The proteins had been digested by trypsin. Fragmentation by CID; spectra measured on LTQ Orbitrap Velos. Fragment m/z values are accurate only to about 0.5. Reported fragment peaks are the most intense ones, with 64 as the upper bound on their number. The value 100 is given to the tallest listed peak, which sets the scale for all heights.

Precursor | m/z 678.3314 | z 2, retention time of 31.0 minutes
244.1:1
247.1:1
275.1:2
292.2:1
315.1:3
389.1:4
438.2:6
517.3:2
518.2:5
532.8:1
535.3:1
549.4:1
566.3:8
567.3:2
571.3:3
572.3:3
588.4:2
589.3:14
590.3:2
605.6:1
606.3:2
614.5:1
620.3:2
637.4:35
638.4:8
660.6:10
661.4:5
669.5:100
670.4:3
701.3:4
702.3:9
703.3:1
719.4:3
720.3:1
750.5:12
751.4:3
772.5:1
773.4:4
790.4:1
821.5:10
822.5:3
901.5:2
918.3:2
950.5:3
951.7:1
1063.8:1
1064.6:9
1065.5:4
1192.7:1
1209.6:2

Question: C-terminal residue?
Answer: K, lysine.

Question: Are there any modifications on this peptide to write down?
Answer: Negative.

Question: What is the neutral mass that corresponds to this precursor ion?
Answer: The calculation (m/z − 1.00728) × 2 returns 1354.648 Da.

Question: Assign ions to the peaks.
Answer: y3 +YQK at 438.2; y4 +Q at 566.3; y5 +A at 637.4; y6 +I at 750.5; y7 +A at 821.5; y8 +E at 950.5; y9 +N at 1064.6; b6 at 719.4; b7 +A at 790.4; b8 +Q at 918.3; y5-NH3 at 620.3; b3-NH3 at 389.1; b4-NH3 at 518.2; b5-NH3 at 589.3; b6-H2O at 701.3; b6-NH3 at 702.3; b7-NH3 at 773.4; parent-H2O++ at 669.5; y4 isotope at 567.3; b5-NH3 isotope at 590.3; y5 isotope at 638.4; b6-NH3 isotope at 703.3; b6 isotope at 720.3; y6 isotope at 751.4; y7 isotope at 822.5; y8 isotope at 951.7; y9 isotope at 1065.5

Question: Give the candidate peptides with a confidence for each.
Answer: QYNEAIAQYQK [99%]

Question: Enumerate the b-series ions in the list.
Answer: b6, b7 and b8.